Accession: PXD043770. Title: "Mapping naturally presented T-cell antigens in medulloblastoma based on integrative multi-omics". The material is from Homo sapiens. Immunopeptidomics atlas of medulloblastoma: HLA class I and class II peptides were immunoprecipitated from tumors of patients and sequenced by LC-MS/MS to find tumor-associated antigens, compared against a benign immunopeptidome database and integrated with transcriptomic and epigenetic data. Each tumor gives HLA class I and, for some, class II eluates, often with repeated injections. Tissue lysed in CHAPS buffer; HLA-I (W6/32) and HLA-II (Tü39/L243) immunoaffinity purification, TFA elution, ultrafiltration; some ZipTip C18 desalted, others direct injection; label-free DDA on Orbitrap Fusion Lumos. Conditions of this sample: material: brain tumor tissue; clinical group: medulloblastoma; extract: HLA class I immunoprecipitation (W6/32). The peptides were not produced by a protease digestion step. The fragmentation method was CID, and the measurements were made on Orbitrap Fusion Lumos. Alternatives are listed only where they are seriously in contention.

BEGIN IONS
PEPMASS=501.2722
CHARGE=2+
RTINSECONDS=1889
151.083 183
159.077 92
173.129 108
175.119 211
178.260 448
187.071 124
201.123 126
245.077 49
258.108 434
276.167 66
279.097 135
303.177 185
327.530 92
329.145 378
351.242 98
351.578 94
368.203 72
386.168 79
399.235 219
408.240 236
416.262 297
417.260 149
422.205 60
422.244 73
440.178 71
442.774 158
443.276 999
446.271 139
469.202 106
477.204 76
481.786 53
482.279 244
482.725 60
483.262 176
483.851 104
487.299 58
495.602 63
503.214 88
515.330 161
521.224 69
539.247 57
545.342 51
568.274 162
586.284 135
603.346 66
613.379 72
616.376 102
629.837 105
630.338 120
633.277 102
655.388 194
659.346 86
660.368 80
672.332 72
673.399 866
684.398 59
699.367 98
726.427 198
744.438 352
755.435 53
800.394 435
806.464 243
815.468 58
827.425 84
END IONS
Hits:
1. DAAAGTVLQR, 99%
PTMs: none; Calculated mass: 1000.5302 Da; Mass error: -0.3 ppm; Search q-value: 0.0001; Protein: Angiomotin-like protein 1 (AMOTL1, Q8IY63); Protein positions: 92-101; Species: Homo sapiens; Precursor neutral mass: 1000.530 Da
Annotation: 159.077 = a2, 173.129 = internal TV-CO, 175.119 = y1, 187.071 = b2, 201.123 = internal TV, 258.108 = b3, 303.177 = y2, 329.145 = b4, 386.168 = b5, 399.235 = y3-NH3, 408.240 = y8²⁺, 416.262 = y3, 469.202 = b6-H2O, 515.330 = y4, 568.274 = b7-H2O, 586.284 = b7, 616.376 = y5, 655.388 = y6-H2O, 673.399 = y6, 699.367 = b8, 726.427 = y7-H2O, 744.438 = y7, 815.468 = y8, 827.425 = b9